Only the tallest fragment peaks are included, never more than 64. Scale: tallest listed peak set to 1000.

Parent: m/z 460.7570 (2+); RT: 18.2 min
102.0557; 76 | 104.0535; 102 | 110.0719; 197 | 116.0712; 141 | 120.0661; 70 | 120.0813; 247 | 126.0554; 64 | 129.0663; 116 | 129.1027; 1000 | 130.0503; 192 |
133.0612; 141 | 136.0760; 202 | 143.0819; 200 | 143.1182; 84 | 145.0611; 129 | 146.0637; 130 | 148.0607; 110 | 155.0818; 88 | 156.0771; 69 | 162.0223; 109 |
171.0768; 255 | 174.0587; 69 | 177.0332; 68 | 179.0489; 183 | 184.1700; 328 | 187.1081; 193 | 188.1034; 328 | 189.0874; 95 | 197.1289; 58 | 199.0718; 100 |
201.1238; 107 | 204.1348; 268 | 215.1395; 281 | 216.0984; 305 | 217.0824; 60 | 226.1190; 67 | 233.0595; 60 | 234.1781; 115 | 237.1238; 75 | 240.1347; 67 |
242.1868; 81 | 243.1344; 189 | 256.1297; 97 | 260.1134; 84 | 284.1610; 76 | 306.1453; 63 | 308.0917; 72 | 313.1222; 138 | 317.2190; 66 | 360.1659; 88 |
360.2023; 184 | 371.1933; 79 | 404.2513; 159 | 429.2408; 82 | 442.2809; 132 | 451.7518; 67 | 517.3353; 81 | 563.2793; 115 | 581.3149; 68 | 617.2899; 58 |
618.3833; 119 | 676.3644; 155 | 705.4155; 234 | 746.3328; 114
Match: NTSTLSLKG (confidence 0.99)
PTMs: none | Chemical formula: C38H69N11O15 | Mass error: +2.2 ppm | Intensity explained: 21% | Species: Mus musculus | Stretches of unproven order: N1-T2, K8-G9
Marked peaks: y2 = 204.1348, y3 = 317.2190, y4 = 404.2513, y5 = 517.3353, y6 = 618.3833, y7 = 705.4155, b2 = 216.0984, y2-NH3 = 187.1081, b2-NH3 = 199.0718, a2 = 188.1034, precursor-H2O++ = 451.7518

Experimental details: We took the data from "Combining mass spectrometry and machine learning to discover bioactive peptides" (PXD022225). Source organism: Mus musculus. Data were acquired on peptides that had not been treated with a protease. How were the ions fragmented? By HCD.